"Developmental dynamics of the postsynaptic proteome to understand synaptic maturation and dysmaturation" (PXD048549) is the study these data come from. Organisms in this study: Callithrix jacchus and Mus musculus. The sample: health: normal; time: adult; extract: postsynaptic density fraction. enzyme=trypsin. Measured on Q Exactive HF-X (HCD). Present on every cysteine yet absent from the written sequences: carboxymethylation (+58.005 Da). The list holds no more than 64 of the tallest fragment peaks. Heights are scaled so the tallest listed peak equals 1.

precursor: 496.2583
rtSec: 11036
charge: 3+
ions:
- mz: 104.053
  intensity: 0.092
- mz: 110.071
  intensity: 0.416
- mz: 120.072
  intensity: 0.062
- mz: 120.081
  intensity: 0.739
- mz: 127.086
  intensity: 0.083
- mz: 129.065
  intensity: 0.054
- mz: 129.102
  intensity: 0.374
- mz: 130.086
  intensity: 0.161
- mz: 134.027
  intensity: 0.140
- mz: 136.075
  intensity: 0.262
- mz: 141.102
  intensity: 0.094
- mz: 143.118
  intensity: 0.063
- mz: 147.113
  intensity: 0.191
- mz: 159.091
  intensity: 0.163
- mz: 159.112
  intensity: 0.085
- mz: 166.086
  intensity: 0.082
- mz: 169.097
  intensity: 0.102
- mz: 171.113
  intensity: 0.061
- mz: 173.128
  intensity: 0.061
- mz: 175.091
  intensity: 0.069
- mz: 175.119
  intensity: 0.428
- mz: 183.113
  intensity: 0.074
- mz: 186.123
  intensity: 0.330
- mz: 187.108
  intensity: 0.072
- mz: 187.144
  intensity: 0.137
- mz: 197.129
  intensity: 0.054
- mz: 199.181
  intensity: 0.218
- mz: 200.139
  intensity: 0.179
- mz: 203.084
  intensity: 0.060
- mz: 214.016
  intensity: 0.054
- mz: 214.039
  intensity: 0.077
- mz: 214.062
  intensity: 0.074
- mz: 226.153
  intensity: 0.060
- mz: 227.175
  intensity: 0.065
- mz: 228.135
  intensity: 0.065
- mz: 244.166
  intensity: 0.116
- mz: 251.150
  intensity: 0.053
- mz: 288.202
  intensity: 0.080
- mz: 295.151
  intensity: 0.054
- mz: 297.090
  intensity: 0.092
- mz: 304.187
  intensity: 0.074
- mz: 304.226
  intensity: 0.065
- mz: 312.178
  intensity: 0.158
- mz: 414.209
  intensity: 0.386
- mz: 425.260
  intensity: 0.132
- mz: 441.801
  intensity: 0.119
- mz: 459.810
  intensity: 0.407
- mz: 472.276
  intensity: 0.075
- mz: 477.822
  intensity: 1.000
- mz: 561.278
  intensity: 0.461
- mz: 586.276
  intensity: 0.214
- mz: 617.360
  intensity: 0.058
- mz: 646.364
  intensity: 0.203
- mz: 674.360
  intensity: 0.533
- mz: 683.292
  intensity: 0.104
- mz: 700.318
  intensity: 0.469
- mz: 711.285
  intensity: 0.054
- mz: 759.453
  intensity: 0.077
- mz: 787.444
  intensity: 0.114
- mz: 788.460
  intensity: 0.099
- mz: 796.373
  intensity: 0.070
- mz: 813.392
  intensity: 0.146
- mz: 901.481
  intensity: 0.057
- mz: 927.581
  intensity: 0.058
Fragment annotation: 175.119 -> y1; 312.178 -> y2; 425.260 -> y3; 586.276 -> y4; 700.318 -> y5; 414.209 -> b3; 561.278 -> b4; 674.360 -> b5; 787.444 -> b6; 901.481 -> b7; 295.151 -> y2-NH3; 683.292 -> y5-NH3; 796.373 -> y6-NH3; 646.364 -> a5; 759.453 -> a6; 199.181 -> internal LL-CO; 200.139 -> internal LN-CO; 227.175 -> internal LL; 228.135 -> internal LN; 251.150 -> internal LH; 110.071 -> Imm-H; 120.081 -> Imm-F
Potential peptides:
1. RQEFLLNCLHR 99%
Chemical formula: C64H103N21O18S; Theoretical neutral mass: 1485.7511 Da; Precursor mass error: +1.3 ppm; Intensity explained: 48%; Bond coverage: 8 of 10; Order taken from the database: R1-E3